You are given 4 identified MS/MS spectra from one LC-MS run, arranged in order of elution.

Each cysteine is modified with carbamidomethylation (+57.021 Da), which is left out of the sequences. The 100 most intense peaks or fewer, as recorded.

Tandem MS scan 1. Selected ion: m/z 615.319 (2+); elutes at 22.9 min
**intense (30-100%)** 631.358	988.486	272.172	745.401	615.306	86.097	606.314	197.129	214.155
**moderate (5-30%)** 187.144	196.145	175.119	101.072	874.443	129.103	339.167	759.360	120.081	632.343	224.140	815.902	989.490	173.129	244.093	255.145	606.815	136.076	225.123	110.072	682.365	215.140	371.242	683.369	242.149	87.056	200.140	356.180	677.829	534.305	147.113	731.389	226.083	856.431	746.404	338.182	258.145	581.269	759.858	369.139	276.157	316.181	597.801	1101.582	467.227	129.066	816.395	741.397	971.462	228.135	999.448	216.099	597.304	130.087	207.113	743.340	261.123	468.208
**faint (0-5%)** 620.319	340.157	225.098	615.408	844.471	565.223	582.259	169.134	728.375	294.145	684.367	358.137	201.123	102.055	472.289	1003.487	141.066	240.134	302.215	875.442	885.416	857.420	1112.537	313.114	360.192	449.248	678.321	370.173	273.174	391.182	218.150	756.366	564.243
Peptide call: QLNENPYVPR - very high
Interpreted peaks:
ion	m/z
y(1)	175.119
y(2)	272.172
y(3)	371.242
y(4)	534.305
y(5)	631.358
y(5)(2+)	316.181
y(6)	745.401
y(7)	874.443
y(8)	988.486
b(2)	242.149
y(2)-NH3	255.145
y(6)-NH3	728.375
y(7)-H2O	856.431
y(7)-NH3	857.420
y(8)-NH3	971.462
b(2)-H2O	224.140
b(2)-NH3	225.123
b(3)-H2O	338.182
b(3)-NH3	339.167
b(4)-H2O	467.227
b(4)-NH3	468.208
b(5)-H2O	581.269
b(5)-NH3	582.259
b(6)-H2O	678.321
a(1)	101.072
a(2)	214.155
prec-H2O(2+)	606.314
int(VP-CO)	169.134
int(VP)	197.129
int(LN-CO)	200.140
int(NE-CO)	216.099
int(NE-H2O)	226.083
int(LN)	228.135
int(NE)	244.093
int(PY)	261.123
int(NEN)	358.137
int(PYV)	360.192
immonium L/I	86.097
immonium N	87.056
immonium E	102.055
immonium Y	136.076
y(2) isotope	273.174
prec-H2O(2+) isotope	606.815
y(6) isotope	746.404
y(7) isotope	875.442
y(8) isotope	989.490

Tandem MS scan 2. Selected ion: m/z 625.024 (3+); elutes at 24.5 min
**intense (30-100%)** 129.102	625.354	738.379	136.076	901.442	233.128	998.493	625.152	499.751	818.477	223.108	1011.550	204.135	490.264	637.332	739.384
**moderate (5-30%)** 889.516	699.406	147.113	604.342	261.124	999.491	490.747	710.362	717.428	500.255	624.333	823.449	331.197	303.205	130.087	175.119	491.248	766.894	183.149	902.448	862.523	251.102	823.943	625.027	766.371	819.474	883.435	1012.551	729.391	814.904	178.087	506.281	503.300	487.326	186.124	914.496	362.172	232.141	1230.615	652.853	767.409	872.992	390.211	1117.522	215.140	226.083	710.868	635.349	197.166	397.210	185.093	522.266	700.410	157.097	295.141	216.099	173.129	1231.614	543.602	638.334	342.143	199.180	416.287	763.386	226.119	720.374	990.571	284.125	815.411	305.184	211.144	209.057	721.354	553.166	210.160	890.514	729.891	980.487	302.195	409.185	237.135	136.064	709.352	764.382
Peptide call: KVLLDGVHPSQPDALVGK - very high
Interpreted peaks:
ion	m/z
y(1)	147.113
y(2)	204.135
y(3)	303.205
y(4)	416.287
y(5)	487.326
y(7)	699.406
y(9)	914.496
y(10)	1011.550
y(10)(2+)	506.281
y(13)(2+)	652.853
y(14)(2+)	710.362
y(16)(2+)	823.449
y(17)(2+)	872.992
b(8)	862.523
b(14)(2+)	729.391
y(1)-H2O	129.102
y(1)-NH3	130.087
y(2)-H2O	186.124
b(2)-H2O	210.160
b(2)-NH3	211.144
b(6)-NH3(2+)	305.184
prec(3+)	625.027
int(PDA)	284.125
int(PDAL)	397.210
int(DGVH)	409.185
y(7) isotope	700.410
y(14)(2+) isotope	710.868
b(14)(2+) isotope	729.891
y(10) isotope	1012.551

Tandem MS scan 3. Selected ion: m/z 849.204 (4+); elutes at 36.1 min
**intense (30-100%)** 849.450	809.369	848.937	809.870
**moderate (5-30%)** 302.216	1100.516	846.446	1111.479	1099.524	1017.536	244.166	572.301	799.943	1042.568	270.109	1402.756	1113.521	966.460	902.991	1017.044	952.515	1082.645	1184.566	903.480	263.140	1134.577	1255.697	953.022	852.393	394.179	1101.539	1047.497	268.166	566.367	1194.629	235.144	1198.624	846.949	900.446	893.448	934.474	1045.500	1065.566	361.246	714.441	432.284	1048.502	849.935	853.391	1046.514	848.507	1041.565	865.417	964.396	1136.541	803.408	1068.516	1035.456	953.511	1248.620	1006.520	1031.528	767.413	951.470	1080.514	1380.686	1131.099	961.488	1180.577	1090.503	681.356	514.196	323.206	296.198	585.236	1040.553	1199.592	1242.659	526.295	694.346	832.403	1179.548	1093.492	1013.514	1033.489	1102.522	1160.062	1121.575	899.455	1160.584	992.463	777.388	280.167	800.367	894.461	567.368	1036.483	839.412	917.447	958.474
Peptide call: TVSGIHPSNIQNLEVLSAGPHCPNVQVIATLK - high
Interpreted peaks:
ion	m/z
y(3)	361.246
y(4)	432.284
y(10)	1082.645
y(14)(2+)	767.413
y(16)(2+)	846.446
y(17)(2+)	902.991
y(18)(2+)	952.515
y(19)(2+)	1017.044
y(22)(2+)	1194.629
b(9)	893.448
b(10)	1006.520
b(11)	1134.577
b(12)	1248.620
b(13)(2+)	681.356
b(26)(3+)	917.447
y(21)-H2O(2+)	1121.575
y(23)-NH3(2+)	1242.659
y(16)(2+) isotope	846.949
y(18)(2+) isotope	953.022

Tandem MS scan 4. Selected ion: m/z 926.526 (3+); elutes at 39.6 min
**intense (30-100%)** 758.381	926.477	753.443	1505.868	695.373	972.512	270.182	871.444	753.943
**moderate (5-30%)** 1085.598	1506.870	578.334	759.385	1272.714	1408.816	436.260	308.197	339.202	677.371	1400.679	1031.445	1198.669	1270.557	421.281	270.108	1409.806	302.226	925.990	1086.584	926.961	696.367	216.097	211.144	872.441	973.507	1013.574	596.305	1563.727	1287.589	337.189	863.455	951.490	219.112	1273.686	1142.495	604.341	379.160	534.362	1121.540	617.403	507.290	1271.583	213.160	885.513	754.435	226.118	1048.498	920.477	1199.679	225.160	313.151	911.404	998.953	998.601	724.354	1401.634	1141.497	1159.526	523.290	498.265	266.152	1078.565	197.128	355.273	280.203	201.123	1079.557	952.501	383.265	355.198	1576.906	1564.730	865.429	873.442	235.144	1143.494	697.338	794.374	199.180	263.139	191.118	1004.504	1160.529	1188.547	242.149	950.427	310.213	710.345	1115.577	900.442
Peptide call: TASPPAAVPAPIQAPPIILTLPGQSVDR - high
Interpreted peaks:
ion	m/z
y(7)	758.381
y(9)	972.512
y(10)	1085.598
y(11)	1198.669
y(13)	1408.816
y(14)	1505.868
y(14)(2+)	753.443
y(15)	1576.906
b(7)	596.305
b(8)	695.373
b(10)	863.455
int(AAV)	242.149
int(PPA)	266.152
int(PPI)	308.197
int(PPAA)	337.189
int(PIQ)	339.202
int(PPII)	421.281
int(PAPIQ)	507.290
int(PPIIL)	534.362
int(PAPIQA)	578.334
int(PIQAPP)	604.341
y(14)(2+) isotope	753.943
y(7) isotope	759.385
y(9) isotope	973.507
y(11) isotope	1199.679
y(14) isotope	1506.870

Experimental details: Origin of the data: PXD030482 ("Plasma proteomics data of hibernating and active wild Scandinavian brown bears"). The sample under study is from Ursus arctos arctos. Plasma proteomics of wild subadult Scandinavian brown bears sampled during hibernation (winter) and in the active state (summer). Paired winter and summer samples from the same bears allow identification of proteins linked to hibernation physiology. Recorded for this sample: material: blood plasma (EDTA); extract: 50K MWCO filter permeate. The peptides come from proteins digested with trypsin. MS2 spectra: HCD, acquired on Q Exactive HF.